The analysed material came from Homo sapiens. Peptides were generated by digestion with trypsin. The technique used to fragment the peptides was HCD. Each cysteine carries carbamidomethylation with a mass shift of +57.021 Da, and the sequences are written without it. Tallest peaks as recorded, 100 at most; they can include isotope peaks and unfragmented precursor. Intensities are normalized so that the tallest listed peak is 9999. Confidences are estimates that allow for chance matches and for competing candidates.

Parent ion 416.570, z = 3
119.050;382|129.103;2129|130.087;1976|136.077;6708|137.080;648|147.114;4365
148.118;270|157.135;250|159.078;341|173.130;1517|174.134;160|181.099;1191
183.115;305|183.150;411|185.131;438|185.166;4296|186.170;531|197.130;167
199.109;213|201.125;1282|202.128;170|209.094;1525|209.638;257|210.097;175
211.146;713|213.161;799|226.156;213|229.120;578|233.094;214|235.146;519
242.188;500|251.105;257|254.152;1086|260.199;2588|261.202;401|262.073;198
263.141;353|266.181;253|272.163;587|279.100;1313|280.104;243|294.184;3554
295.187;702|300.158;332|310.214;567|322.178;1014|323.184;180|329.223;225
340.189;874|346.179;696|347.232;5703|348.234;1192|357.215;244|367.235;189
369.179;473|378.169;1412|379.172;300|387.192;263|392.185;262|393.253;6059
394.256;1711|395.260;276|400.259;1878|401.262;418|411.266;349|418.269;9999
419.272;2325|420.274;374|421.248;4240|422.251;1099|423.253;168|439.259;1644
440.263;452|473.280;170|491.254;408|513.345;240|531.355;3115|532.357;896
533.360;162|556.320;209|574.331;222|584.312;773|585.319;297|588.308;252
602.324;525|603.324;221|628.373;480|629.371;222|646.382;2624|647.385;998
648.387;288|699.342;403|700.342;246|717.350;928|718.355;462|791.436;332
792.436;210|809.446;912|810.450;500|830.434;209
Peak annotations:
mz,ion
129.103,y1-H2O
130.087,y1-NH3
136.077,Y immonium
137.080,Y immonium isotope
147.114,y1
148.118,y1 isotope
157.135,int LA-CO
159.078,int AS
183.150,int PL-CO
185.131,int LA
185.166,int LV-CO
186.170,int LV-CO isotope
199.109,a2
201.125,y4-NH3 2+
209.094,b2-H2O
209.638,y4 2+
210.097,b2-H2O isotope
211.146,int PL
213.161,int LV
229.120,int DL
235.146,int VY-CO
242.188,y2-H2O
251.105,int YD-CO
254.152,int LAS-H2O
260.199,y2
261.202,y2 isotope
263.141,int VY
266.181,y5 2+
272.163,int LAS
279.100,int YD
280.104,int YD isotope
300.158,int DLA
310.214,int PLV
322.178,b3-H2O
323.184,b3-H2O isotope
329.223,y3-H2O
340.189,b3
347.232,y3
348.234,y3 isotope
378.169,int VYD
379.172,int VYD isotope
387.192,int DLAS
392.185,int YDL
400.259,y4-H2O
401.262,y4-H2O isotope
411.266,a4
418.269,y4
419.272,y4 isotope
420.274,y4 2nd isotope
421.248,b4-H2O
422.251,b4-H2O isotope
423.253,b4-H2O 2nd isotope
439.259,b4
440.263,b4 isotope
473.280,int PLVY
491.254,int LVYD
513.345,y5-H2O
531.355,y5
532.357,y5 isotope
533.360,y5 2nd isotope
574.331,a5
584.312,b5-H2O
585.319,b5-H2O isotope
588.308,int PLVYD
602.324,b5
603.324,b5 isotope
628.373,y6-H2O
629.371,y6-H2O isotope
646.382,y6
647.385,y6 isotope
648.387,y6 2nd isotope
699.342,b6-H2O
700.342,b6-H2O isotope
717.350,b6
718.355,b6 isotope
791.436,y7-H2O
792.436,y7-H2O isotope
809.446,y7
810.450,y7 isotope
830.434,b7
Ranked matches: {"EPLVYDLASLK": 0.99}
Theoretical neutral mass: 1246.6809 Da; Bonds covered: 8 of 10; Neutral mass: 1246.688 Da